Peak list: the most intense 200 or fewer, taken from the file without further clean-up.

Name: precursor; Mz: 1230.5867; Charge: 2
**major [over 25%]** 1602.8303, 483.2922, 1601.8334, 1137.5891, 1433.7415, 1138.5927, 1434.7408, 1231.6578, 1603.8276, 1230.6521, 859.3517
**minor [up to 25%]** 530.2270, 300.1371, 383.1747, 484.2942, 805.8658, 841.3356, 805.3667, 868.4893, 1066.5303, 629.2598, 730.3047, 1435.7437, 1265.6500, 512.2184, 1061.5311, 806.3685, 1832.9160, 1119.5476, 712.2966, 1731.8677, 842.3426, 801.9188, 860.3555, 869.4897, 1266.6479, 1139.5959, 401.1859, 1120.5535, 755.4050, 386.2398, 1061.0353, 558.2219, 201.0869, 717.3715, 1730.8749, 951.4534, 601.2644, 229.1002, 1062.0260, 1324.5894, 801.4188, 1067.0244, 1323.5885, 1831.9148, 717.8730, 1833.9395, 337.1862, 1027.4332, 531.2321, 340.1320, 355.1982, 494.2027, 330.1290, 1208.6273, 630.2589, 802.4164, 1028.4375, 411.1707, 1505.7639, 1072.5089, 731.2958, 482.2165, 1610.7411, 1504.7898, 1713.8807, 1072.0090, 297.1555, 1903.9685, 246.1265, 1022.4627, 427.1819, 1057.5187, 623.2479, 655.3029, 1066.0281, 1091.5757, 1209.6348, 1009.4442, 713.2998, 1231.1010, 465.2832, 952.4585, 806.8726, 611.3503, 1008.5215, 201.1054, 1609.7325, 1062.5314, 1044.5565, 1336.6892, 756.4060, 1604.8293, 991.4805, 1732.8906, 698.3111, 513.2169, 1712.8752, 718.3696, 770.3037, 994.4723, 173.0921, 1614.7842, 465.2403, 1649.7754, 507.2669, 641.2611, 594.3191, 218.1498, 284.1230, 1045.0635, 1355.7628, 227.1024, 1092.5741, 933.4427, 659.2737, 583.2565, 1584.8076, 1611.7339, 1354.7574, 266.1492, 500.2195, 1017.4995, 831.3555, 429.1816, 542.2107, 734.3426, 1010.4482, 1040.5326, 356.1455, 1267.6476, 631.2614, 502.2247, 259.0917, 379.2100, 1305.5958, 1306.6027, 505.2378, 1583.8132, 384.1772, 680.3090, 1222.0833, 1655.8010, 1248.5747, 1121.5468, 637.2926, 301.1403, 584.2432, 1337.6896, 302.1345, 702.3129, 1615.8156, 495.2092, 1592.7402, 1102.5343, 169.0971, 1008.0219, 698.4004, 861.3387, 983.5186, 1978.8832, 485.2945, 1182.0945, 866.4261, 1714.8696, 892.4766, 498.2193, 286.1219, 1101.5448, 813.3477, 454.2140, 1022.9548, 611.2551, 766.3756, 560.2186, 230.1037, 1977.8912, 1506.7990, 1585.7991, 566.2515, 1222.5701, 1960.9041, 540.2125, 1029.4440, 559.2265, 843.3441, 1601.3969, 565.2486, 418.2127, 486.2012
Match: AEEPMATEPAPAGAPGDLGSQPPAAK - 0.99
Mods: none
Chemical formula: C105H166N28O38S
Theoretical neutral mass: 2459.1639 Da
Precursor error: -2.0 ppm
Bond coverage: 20 of 25
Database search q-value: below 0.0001
Protein match: Clustered mitochondria protein homolog (CLUH, O75153)
Location: 1276-1301
Taxon: Homo sapiens
Precursor neutral mass: 2459.159 Da
Labelled peaks: 218.15 is y2; 386.24 is y4; 483.29 is y5; 611.35 is y6; 755.41 is y8; 868.49 is y9; 983.52 is y10; 1040.53 is y11; 1137.59 is y12; 1208.63 is y13; 1265.65 is y14; 1336.69 is y15; 1433.74 is y16; 717.37 is y16++; 1601.83 is y18; 801.42 is y18++; 1730.87 is y19; 1831.91 is y20; 1017.50 is y22++; 1066.03 is y23++; 201.09 is b2; 330.13 is b3; 427.18 is b4; 558.22 is b5; 629.26 is b6; 730.30 is b7; 859.35 is b8; 1027.43 is b10; 1323.59 is b14; 1977.89 is b21; 594.32 is y6-NH3; 1583.81 is y18-H2O; 1584.81 is y18-NH3; 1712.88 is y19-H2O; 1057.52 is y23-NH3++; 540.21 is b5-H2O; 611.26 is b6-H2O; 712.30 is b7-H2O; 841.34 is b8-H2O; 173.09 is a2; 302.13 is a3; 530.23 is a5; 601.26 is a6; 702.31 is a7; 831.36 is a8; 1222.08 is precursor-NH3++; 169.10 is int PA; 201.11 is int PM-CO; 227.10 is int EP; 229.10 is int PM; 259.09 is int EE; 266.15 is int PAP; 297.16 is int APAG; 300.14 is int PMA; 337.19 is int PAPA; 356.15 is int EEP; 401.19 is int PMAT; 429.18 is int EPMA; 230.10 is int PM 13C; 301.14 is int PMA 13C; 484.29 is y5 13C; 485.29 is y5 13C2; 531.23 is a5 13C; 559.23 is b5 13C; 630.26 is b6 13C; 631.26 is b6 13C2; 713.30 is b7-H2O 13C; 717.87 is y16++ 13C; 718.37 is y16++ 13C2; 756.41 is y8 13C; 801.92 is y18++ 13C; 802.42 is y18++ 13C2; 842.34 is b8-H2O 13C; 843.34 is b8-H2O 13C2; 860.36 is b8 13C; 869.49 is y9 13C; 1028.44 is b10 13C; 1029.44 is b10 13C2; 1138.59 is y12 13C; 1139.60 is y12 13C2; 1209.63 is y13 13C; 1266.65 is y14 13C; 1267.65 is y14 13C2; 1324.59 is b14 13C; 1337.69 is y15 13C; 1434.74 is y16 13C; 1435.74 is y16 13C2; 1585.80 is y18-NH3 13C; 1602.83 is y18 13C; 1603.83 is y18 13C2; 1604.83 is y18 13C3; 1713.88 is y19-H2O 13C; 1714.87 is y19-H2O 13C2; 1731.87 is y19 13C; 1832.92 is y20 13C; 1978.88 is b21 13C

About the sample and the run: Species listed for the study: Homo sapiens and Mus musculus. The proteins were cleaved with trypsin. Which instrument? Q Exactive.